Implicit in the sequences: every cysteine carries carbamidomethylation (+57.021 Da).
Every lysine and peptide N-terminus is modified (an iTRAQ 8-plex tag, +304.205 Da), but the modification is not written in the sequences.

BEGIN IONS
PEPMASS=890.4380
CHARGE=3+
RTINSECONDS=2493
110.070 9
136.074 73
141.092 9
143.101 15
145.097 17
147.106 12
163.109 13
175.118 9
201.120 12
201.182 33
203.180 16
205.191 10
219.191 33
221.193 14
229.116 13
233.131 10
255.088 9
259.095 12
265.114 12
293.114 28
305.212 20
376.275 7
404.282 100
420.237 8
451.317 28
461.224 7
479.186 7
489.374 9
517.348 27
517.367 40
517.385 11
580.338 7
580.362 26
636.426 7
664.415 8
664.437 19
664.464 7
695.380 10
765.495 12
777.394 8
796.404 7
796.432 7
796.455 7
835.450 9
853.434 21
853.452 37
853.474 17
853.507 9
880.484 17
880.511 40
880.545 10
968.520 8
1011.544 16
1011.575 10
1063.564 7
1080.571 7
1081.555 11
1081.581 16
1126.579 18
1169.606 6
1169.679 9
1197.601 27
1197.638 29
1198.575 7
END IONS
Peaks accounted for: y1 = 451.317; y2 = 580.362; y3 = 695.380; y4 = 796.432; y5 = 853.452; y7 = 1081.581; b1 = 404.282; b2 = 517.367; b3 = 664.437; b4 = 765.495; b5 = 880.511; b6 = 1011.544; b7 = 1126.579; b8 = 1197.601; y5-H2O = 835.450; y7-H2O = 1063.564; a2 = 489.374; a3 = 636.426; internal-YE = 293.114; Y immonium = 136.074; cleaved tag = 305.212
Putative IDs:
- VLFTDMN(+0.98)AYEVDLGTDEK - 0.99
Modified residues: deamidation on N7
Explained intensity: 51%
Residues whose order the peaks leave open: Y9-V11, D12-L13

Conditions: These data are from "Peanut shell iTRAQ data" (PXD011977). This sample is of Arachis hypogaea origin. Conditions of this sample: run type: fraction series; material: shell; extract: high-pH reversed-phase peptide fraction; itraq channels: mixed treatment conditions. The sample was digested using trypsin. What were the spectra measured on? TripleTOF 5600.